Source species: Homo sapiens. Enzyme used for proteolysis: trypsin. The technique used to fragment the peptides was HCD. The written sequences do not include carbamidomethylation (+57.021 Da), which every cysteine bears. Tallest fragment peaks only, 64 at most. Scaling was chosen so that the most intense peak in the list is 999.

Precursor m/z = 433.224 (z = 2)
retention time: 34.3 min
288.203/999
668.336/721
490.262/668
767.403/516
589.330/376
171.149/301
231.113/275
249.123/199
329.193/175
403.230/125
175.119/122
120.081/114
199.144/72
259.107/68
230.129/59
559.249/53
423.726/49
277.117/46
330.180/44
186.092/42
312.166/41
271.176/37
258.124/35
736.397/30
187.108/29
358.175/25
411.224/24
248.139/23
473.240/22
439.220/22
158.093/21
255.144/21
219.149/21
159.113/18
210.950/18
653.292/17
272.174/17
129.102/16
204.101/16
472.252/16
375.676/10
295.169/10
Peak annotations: 175.12 = y1, 288.20 = y2, 403.23 = y3, 490.26 = y4, 589.33 = y5, 295.17 = y5²⁺, 736.40 = y6, 277.12 = b2, 158.09 = y1-NH3, 271.18 = y2-NH3, 472.25 = y4-H2O, 473.24 = y4-NH3, 259.11 = b2-H2O, 358.18 = b3-H2O, 249.12 = a2, 159.11 = VS-CO internal, 187.11 = VS internal, 120.08 = immonium F
Best candidate: Q[Deamidated]FVSDLR
Probability: 99%
Mods: deamidation on Q1 | Molecular formula: C38H60N10O13 | Calculated mass: 864.4341 Da | Share of listed intensity explained: 53% | Cleavages seen: 6 of 6 | Protein match: Asialoglycoprotein receptor 1 (ASGR1, P07306) | Protein positions: 129-135 | Precursor neutral mass: 864.433 Da | Order taken from the database: none